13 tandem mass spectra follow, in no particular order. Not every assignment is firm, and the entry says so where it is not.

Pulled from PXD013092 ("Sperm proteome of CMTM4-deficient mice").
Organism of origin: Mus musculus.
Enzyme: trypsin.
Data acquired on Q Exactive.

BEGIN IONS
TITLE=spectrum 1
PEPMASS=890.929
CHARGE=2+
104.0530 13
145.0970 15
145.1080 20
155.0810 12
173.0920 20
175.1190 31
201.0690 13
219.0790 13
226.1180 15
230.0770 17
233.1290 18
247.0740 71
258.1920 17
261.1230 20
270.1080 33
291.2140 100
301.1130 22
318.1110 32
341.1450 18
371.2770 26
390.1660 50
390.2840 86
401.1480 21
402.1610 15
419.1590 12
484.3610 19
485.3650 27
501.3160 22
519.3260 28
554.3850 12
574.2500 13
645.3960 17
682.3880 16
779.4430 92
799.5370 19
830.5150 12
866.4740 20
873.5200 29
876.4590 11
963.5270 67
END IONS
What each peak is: y1 291.21 | y2 390.28 | y3 519.33 | y4 682.39 | y5 779.44 | y6 866.47 | y7 963.53 | b2 247.07 | b3 318.11 | b4 419.16 | y3-H2O 501.32 | b4-H2O 401.15 | a2 219.08 | int AT-CO 145.10 | int AT-H2O 155.08 | int AT 173.09 | int ND 230.08 | int PY-CO 233.13 | int PY 261.12 | int AND 301.11 | int PYE 390.17 | int TAND 402.16 | int PSPYE 574.25 | M immonium 104.05 | tag ion 145.11
Proposed peptide: MDATANDVPSPYEVK[iTRAQ4plex]
Confidence: very high, 99%
Backbone bonds with an ion: 10 of 14
Measured neutral mass: 1779.843 Da

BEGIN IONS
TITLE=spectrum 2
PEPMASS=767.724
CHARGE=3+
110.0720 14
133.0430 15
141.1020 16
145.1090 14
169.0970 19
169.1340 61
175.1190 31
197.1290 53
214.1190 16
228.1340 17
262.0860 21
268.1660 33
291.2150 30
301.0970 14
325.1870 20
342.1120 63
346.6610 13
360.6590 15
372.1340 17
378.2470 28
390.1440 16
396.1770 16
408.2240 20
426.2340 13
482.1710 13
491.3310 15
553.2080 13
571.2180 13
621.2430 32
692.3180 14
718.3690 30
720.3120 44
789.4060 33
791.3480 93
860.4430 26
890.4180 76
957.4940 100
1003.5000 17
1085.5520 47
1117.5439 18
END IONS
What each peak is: y1 175.12 | y7 718.37 | y8 789.41 | y9 860.44 | y10 957.49 | y12 1085.55 | b4 621.24 | b5 720.31 | b6 791.35 | b7 890.42 | b8 1003.50 | b9 1117.54 | a5 692.32 | int AP-CO 141.10 | int AP 169.10 | int NV 214.12 | int IN 228.13 | int VGAP 325.19 | C(cam) immonium 133.04 | tag ion 145.11
Proposed peptide: [iTRAQ4plex]-SN[Deamidated]C[Carbamidomethyl]NVAVINVGAPAAGMNAAVR
Confidence: low, 50%
Other contenders: [iTRAQ4plex]-SNC[Carbamidomethyl]N[Deamidated]VAVINVGAPAAGMNAAVR (low, 45%)
These differ only in where the modification sits.
Measured neutral mass: 2300.150 Da

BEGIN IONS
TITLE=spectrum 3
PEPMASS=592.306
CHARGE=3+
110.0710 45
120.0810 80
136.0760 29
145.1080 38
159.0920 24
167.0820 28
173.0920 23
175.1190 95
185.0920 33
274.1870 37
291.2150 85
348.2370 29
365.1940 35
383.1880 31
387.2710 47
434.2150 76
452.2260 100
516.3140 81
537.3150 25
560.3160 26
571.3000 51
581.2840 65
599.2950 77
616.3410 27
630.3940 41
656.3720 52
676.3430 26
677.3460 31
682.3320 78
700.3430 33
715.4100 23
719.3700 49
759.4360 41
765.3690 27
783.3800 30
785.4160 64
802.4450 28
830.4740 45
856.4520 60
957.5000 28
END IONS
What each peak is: y1 175.12 | y2 274.19 | y3 387.27 | y4 516.31 | y6 802.45 | b2 365.19 | b3 452.23 | b4 599.30 | b5 700.34 | y5-NH3 656.37 | y6-NH3 785.42 | y7-NH3 856.45 | y8-NH3 957.50 | b3-H2O 434.22 | b4-H2O 581.28 | b5-H2O 682.33 | b6-H2O 783.38 | a4 571.30 | int TA 173.09 | F immonium 120.08 | Y immonium 136.08 | tag ion 145.11
Proposed peptide: [iTRAQ4plex]-GYSFTTTAER[Deamidated]EIVR
Confidence: high, 90%
Backbone bonds with an ion: 9 of 13
Measured neutral mass: 1773.896 Da

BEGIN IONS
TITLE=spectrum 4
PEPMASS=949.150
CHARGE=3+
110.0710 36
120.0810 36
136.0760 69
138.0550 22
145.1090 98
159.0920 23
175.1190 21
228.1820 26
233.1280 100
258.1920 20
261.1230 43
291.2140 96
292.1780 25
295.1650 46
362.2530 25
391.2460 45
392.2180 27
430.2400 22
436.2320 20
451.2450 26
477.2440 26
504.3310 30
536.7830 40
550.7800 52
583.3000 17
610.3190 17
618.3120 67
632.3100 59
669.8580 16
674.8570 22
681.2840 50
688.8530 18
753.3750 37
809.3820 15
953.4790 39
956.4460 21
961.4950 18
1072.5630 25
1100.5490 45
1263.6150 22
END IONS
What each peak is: y1 291.21 | y2 362.25 | y8 961.50 | b1 292.18 | b9++ 610.32 | F immonium 120.08 | W immonium 159.09 | tag ion 145.11
Proposed peptide: [iTRAQ4plex]-FGQIFRPDNFVFGQSGAGNNWAK[iTRAQ4plex]
Confidence: low, 60%
Measured neutral mass: 2844.428 Da

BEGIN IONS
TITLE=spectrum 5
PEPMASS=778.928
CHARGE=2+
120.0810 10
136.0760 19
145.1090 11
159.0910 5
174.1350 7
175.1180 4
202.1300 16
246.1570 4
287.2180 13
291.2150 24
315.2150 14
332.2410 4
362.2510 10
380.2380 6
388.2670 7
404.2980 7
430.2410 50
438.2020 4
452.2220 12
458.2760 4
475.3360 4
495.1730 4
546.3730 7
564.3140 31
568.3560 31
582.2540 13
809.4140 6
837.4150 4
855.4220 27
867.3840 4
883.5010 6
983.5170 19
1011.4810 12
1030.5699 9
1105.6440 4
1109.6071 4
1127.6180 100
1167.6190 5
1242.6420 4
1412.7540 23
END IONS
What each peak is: y1 291.22 | y2 362.25 | y3 475.34 | y4 546.37 | y7 883.50 | y8 1030.57 | y9 1127.62 | y9++ 564.31 | y10 1242.64 | b1 202.13 | b2 315.22 | b3 430.24 | b8 1011.48 | y9-H2O 1109.61 | a1 174.14 | a2 287.22 | int PFSLD[Cation:Na] 582.25 | F immonium 120.08 | tag ion 145.11
Proposed peptide: [iTRAQ4plex]-GIDPFSLDALAK[iTRAQ4plex] and a sodium ion in place of a proton (+21.982 Da), position not fixed by the fragments
Confidence: high, 90%
Measured neutral mass: 1555.841 Da

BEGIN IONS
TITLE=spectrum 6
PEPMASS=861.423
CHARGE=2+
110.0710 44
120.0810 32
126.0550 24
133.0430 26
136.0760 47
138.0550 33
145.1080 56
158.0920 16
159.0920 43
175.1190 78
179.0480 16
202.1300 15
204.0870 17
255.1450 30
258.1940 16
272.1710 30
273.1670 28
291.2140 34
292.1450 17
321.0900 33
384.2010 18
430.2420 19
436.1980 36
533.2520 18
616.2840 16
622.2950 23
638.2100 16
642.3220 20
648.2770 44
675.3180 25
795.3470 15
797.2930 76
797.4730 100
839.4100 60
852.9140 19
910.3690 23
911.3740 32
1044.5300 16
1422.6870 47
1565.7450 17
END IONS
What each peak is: y1 175.12 | y2 272.17 | b1 202.13 | y1-NH3 158.09 | y2-NH3 255.15 | p-NH3++ 852.91 | F immonium 120.08 | Y immonium 136.08 | tag ion 145.11
Proposed peptide: [iTRAQ4plex]-GSFGELALMYNTPR and a sodium ion in place of a proton (+21.982 Da), position not fixed by the fragments
Confidence: low, 40%
Measured neutral mass: 1720.831 Da

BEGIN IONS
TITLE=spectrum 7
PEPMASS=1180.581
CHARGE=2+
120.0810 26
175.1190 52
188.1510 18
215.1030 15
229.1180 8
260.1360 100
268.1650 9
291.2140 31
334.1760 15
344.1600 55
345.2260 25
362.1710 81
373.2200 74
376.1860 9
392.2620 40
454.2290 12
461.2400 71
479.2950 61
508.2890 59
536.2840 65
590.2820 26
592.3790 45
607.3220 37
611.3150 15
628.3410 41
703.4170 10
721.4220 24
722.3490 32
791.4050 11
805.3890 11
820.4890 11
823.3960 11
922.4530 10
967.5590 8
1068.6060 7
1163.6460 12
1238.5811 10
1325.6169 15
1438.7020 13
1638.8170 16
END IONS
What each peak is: y1 175.12 | y6 628.34 | y7 791.41 | y12 1238.58 | y13 1325.62 | y16 1638.82 | b1 260.14 | b2 373.22 | b3 536.28 | b4 607.32 | b5 722.35 | b6 823.40 | y3-NH3 344.16 | y6-NH3 611.32 | b6-H2O 805.39 | a2 345.23 | a3 508.29 | int PGI 268.17 | int PGIAD 454.23
Proposed peptide: [iTRAQ4plex]-DLYAN[Deamidated]TVLSGGTTMYPGIADR
Confidence: low, 50%
Other contenders: [iTRAQ4plex]-DLYAN[Deamidated]TVLSGGTTMYPGLADR (low, 50%)
I/L variants: identical fragment masses.
Measured neutral mass: 2359.147 Da

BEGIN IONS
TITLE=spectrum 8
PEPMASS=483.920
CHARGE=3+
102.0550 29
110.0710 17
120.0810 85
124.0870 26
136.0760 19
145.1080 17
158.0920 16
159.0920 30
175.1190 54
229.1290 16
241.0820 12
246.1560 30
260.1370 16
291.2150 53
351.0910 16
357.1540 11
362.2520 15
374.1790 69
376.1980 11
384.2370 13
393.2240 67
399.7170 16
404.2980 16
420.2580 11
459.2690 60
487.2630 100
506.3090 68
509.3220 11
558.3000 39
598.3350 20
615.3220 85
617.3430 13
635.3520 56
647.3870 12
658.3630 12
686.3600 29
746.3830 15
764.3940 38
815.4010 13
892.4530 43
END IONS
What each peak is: y1 175.12 | y2 246.16 | y3 393.22 | y4 506.31 | y5 635.35 | y6 764.39 | y8 892.45 | b1 260.14 | b2 374.18 | b3 487.26 | b4 558.30 | b5 615.32 | b6 686.36 | b7 815.40 | y1-NH3 158.09 | y2-NH3 229.13 | y3-NH3 376.20 | y5-H2O 617.34 | y6-H2O 746.38 | b2-NH3 357.15 | a3 459.27 | a6 658.36 | E immonium 102.06 | F immonium 120.08 | tag ion 145.11
Proposed peptide: [iTRAQ4plex]-N[Deamidated]NLAGAEELFAR
Confidence: high, 95%
Backbone bonds with an ion: 11 of 11
Measured neutral mass: 1448.738 Da

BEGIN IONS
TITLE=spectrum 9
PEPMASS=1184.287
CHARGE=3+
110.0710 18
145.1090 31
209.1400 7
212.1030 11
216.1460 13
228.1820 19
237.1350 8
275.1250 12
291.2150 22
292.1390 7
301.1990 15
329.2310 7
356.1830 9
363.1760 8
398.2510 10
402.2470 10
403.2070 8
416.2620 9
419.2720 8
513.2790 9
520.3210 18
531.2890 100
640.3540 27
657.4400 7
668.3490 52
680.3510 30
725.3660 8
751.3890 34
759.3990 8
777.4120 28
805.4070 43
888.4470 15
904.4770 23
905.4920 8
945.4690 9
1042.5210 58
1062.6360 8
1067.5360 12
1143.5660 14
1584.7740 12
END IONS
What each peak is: y1 291.22 | y2 419.27 | y3 520.32 | y4 680.35 | y5 751.39 | y6 888.45 | y7 945.47 | y8 1042.52 | y9 1143.57 | y13 1584.77 | b1 216.15 | b2 329.23 | b3 416.26 | b4 531.29 | b5 668.35 | b6 805.41 | b6++ 403.21 | b7 904.48 | b8 1067.54 | y2-NH3 402.25 | b3-H2O 398.25 | b4-H2O 513.28 | b12-H2O++ 725.37 | a5 640.35 | a6 777.41 | int HV-CO 209.14 | int PN 212.10 | int HV 237.14 | int HH 275.13 | int PGH 292.14 | int PGHA 363.18 | H immonium 110.07 | tag ion 145.11
Proposed peptide: [iTRAQ4plex]-ALSDHHVYLEGTLLK[iTRAQ4plex]PNMVTPGHAC[Carbamidomethyl]TQK[iTRAQ4plex] via the M+1 peak
Confidence: high, 85%
Other contenders: [iTRAQ4plex]-ALSDHHVYLEGTLLK[iTRAQ4plex]PN[Deamidated]MVTPGHAC[Carbamidomethyl]TQK[iTRAQ4plex] (very low, 15%)
Deamidation and a 13C precursor both add about 1 Da.
Backbone bonds with an ion: 18 of 27
Measured neutral mass: 3549.839 Da (M+1 peak)

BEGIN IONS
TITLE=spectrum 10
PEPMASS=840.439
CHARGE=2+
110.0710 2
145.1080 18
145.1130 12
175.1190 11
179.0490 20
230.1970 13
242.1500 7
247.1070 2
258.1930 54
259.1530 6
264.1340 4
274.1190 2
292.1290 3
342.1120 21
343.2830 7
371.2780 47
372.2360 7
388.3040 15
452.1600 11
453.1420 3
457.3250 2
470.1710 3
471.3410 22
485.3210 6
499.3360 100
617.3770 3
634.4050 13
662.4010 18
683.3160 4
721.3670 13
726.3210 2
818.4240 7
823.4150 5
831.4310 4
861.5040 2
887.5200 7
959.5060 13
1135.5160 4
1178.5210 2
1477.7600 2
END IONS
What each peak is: y1 175.12 | y7 721.37 | b1 259.15 | b2 372.24 | b3 485.32 | b7 959.51 | y11-NH3 1178.52 | a3 457.33 | p-H2O++ 831.43 | H immonium 110.07 | tag ion 145.11
Proposed peptide: [iTRAQ4plex]-NLLHVTDTGVGMTR and a sodium ion in place of a proton (+21.982 Da), position not fixed by the fragments
Confidence: low, 40%
Measured neutral mass: 1678.863 Da

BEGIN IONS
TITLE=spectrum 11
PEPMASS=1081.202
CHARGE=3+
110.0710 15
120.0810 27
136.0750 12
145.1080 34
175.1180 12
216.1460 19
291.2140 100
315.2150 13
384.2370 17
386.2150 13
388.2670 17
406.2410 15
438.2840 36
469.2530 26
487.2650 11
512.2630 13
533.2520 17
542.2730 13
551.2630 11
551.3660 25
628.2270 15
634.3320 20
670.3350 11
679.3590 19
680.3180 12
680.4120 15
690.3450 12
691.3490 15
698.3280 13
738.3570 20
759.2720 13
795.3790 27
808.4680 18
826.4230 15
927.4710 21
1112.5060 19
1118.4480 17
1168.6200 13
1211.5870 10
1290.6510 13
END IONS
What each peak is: y1 291.21 | y2 406.24 | y4 679.36 | y5 826.42 | y6 927.47 | y9 1168.62 | b3 512.26 | b5 738.36 | b6 795.38 | b9 1112.51 | b10 1211.59 | F immonium 120.08 | Y immonium 136.08 | tag ion 145.11
Proposed peptide: [iTRAQ4plex]-FYGPEGPYGVFAGRDASRGLATFC[Carbamidomethyl]LDK[iTRAQ4plex] via the M+2 peak
Confidence: high, 90%
Backbone bonds with an ion: 11 of 26
Measured neutral mass: 3240.584 Da (M+2 peak)

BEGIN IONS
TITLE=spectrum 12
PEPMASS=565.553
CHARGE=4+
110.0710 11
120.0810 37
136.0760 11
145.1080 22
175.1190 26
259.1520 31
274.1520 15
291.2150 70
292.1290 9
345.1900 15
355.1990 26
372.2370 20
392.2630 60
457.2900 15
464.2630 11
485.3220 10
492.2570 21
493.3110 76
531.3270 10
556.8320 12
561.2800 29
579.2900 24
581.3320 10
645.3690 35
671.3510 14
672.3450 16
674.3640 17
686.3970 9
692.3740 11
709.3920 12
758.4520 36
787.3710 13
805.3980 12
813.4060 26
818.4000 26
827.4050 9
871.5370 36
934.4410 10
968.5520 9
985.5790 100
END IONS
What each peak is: y1 291.22 | y2 392.26 | y3 493.31 | b1 274.15 | b2 345.19 | b3 492.26 | b4 579.29 | b5 692.37 | b9++ 671.35 | b13++ 827.41 | b4-H2O 561.28 | b5-H2O 674.36 | b13-H2O++ 818.40 | a3 464.26 | int GT[Dehydrated]IT 355.20 | F immonium 120.08 | tag ion 145.11
Proposed peptide: [iTRAQ4plex]-EAFSLFDK[iTRAQ4plex]DGDGT[Dehydrated]ITTK[iTRAQ4plex]
Confidence: low, 40%
Other contenders: [iTRAQ4plex]-EAFSLFDK[iTRAQ4plex]DGD[Dehydrated]GTITTK[iTRAQ4plex] (very low, 35%); [iTRAQ4plex]-EAFSLFD[Dehydrated]K[iTRAQ4plex]DGDGTITTK[iTRAQ4plex] (very low, 5%); [iTRAQ4plex]-EAFSLFDK[iTRAQ4plex]D[Dehydrated]GDGTITTK[iTRAQ4plex] (very low, 5%)
These differ only in where the modification sits.
Measured neutral mass: 2258.183 Da

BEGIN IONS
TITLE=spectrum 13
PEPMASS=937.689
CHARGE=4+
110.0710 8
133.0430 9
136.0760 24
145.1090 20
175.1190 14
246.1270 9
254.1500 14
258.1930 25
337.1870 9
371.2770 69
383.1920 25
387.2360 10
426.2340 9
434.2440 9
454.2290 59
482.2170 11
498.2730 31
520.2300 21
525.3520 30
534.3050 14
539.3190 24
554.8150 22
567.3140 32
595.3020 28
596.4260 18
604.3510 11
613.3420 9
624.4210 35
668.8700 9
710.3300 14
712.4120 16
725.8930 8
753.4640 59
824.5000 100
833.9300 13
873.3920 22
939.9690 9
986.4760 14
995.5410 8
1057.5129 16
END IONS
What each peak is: y1 175.12 | y3 482.22 | y4 595.30 | y5 710.33 | y6 873.39 | y7 986.48 | y8 1057.51 | b7++ 434.24 | b8 995.54 | b8++ 498.27 | b9++ 554.82 | b10++ 604.35 | b11++ 668.87 | b12++ 725.89 | b14++ 833.93 | b5-H2O 613.34 | b6-H2O 712.41 | b16-H2O++ 939.97 | H immonium 110.07 | C(cam) immonium 133.04 | Y immonium 136.08 | tag ion 145.11
Proposed peptide: [iTRAQ4plex]-NATLSVHQLVENTDETYC[Carbamidomethyl]IDNEALYDIC[Carbamidomethyl]FR
Confidence: high, 90%
Backbone bonds with an ion: 14 of 29
Measured neutral mass: 3746.727 Da
Specificity: one end was not made by the enzyme